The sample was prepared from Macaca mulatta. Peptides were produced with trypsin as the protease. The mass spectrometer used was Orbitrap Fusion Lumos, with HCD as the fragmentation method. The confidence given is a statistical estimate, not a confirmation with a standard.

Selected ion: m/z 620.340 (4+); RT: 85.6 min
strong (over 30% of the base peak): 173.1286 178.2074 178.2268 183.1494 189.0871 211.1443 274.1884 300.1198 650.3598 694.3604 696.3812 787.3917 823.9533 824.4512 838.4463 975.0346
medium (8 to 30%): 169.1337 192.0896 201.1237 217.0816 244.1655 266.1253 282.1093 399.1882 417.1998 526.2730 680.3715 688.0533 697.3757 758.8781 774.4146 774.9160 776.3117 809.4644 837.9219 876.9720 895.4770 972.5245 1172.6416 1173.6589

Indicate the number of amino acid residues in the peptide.
22 residues long.

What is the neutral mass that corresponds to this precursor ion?
It is 2477.331 Da, since (m/z − 1.00728) × 4 gives that value.

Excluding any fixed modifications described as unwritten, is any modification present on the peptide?
No, nothing to report.

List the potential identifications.
* DTTVIPVSKEHVTVYLGLHDVR, 99%

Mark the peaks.
mz,ion
274.1884,y2
526.2730,y4
696.3812,y6
809.4644,y7
972.5245,y8
1172.6416,y10
876.9720,y15^2+
975.0346,y17^2+
650.3598,y17^3+
688.0533,y18^3+
217.0816,b2
417.1998,b4
697.3757,b19^3+
824.4512,y14-H2O^2+
1173.6589,y21-NH3^2+
300.1198,b3-H2O
399.1882,b4-H2O
189.0871,a2
173.1286,internal TV-CO
183.1494,internal IP-CO
201.1237,internal TV
211.1443,internal IP

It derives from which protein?
Mannan-binding lectin serine protease 1 (MASP1, F7HR39), residues 530 to 551; number of other genes with the same peptide: 1.